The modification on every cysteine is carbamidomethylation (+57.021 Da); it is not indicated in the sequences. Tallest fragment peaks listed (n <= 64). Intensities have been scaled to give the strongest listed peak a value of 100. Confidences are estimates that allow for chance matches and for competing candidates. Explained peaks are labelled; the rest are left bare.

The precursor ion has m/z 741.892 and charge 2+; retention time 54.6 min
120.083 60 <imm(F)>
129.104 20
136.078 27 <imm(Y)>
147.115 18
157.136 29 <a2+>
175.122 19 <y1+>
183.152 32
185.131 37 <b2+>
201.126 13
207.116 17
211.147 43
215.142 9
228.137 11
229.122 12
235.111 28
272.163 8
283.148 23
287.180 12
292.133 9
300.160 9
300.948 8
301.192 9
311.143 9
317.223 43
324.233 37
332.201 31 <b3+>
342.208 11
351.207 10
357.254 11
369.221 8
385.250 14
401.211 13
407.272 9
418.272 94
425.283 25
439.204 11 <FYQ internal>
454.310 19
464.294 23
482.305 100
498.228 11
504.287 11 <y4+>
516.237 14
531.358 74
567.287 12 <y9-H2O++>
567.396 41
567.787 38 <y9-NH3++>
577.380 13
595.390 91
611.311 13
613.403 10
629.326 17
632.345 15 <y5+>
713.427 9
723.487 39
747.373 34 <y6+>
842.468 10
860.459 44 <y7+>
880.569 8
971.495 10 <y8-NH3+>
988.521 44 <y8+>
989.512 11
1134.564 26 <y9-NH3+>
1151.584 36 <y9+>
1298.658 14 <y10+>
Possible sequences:
1. ALFYQLDQSLER, probability 0.99
PTMs: none
Monoisotopic mass: 1481.7514 Da
Order not shown by the fragments: A1-L2, S9-E11

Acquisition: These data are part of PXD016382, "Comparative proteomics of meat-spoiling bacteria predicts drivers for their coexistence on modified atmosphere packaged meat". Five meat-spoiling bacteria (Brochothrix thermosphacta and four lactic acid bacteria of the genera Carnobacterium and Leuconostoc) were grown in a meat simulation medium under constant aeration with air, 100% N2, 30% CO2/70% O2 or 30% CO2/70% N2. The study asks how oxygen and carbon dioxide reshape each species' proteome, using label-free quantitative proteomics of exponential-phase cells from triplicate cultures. Conditions of this sample: material: bacterial cells; medium: meat simulation medium; time: exponential growth phase. The proteins were cleaved with trypsin. The spectra come from Q Exactive HF-X, and fragmentation was by HCD.